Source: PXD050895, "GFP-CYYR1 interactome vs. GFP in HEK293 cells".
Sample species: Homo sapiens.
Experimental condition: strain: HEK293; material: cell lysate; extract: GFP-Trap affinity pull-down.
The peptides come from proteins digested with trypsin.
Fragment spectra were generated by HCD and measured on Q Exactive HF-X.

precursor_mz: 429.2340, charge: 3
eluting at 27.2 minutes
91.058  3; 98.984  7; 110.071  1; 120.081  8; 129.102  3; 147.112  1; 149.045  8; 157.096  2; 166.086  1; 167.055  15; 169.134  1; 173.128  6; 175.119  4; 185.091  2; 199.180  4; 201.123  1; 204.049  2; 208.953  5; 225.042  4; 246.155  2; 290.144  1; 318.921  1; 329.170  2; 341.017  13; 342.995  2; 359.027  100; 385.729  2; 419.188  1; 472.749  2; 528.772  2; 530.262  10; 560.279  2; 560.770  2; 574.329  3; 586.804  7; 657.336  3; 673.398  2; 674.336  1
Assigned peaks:
530.262,y8^2
586.804,y9^2
199.180,a2
175.119,y1
472.749,y7^2
290.144,y2
419.188,y3
Top hit: LIDRQLQEDR
Probability: 0.90
Competing matches: none in contention
Mods: none; Calculated monoisotopic mass: 1284.6786 Da; Mass error: +1.2 ppm; Cleavages seen: 6 of 9; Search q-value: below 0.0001; Source protein: Nuclear pore complex protein Nup155 (NUP155, O75694); Position in protein: 29-38; Measured neutral mass: 1284.680 Da; Stretches of unproven order: R4-Q7